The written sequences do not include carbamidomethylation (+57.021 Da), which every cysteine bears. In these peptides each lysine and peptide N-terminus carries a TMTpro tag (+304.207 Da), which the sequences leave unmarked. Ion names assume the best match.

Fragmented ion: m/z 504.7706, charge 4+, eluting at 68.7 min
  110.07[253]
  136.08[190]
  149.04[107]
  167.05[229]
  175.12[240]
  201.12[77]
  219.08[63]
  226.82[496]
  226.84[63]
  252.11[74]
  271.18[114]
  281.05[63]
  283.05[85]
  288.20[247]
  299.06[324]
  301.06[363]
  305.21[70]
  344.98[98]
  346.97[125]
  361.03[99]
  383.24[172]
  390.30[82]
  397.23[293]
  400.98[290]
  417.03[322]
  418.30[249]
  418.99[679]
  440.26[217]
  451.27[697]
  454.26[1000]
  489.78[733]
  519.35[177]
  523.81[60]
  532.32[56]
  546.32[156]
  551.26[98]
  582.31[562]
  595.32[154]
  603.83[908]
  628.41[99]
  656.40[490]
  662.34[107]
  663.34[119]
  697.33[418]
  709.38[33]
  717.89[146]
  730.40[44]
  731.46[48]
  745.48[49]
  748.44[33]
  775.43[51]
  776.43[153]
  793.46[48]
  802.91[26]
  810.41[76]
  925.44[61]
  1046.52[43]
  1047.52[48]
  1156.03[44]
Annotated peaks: Imm-H 110.07 | Imm-Y 136.08 | y1 175.12 | internal HN 252.11 | y2-NH3 271.18 | y2 288.20 | intact tag 305.21 | a1 390.30 | b4^2 397.23 | b1 418.30 | y3 451.27 | b5^2 454.26 | b6^2 489.78 | b2 519.35 | b7^2 546.32 | y4 582.31 | b8-NH3^2 595.32 | b8^2 603.83 | a3 628.41 | b3 656.40 | y5 697.33 | b10^2 717.89 | b4 793.46 | y6 810.41 | y7 925.44
Match: ITHHNALDLDMYLR
Estimated confidence: 99%
Mods: only the fixed ones
Formula: C83[13C]7H143N23[15N]2O25S
Theoretical neutral mass: 2015.0583 Da
Error: -2.5 ppm
Matched intensity: 61%
Bond coverage: 13 of 13
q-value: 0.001
Measured neutral mass: 2015.053 Da

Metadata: Protease for the digest: trypsin. Acquisition was done on Orbitrap Fusion Lumos.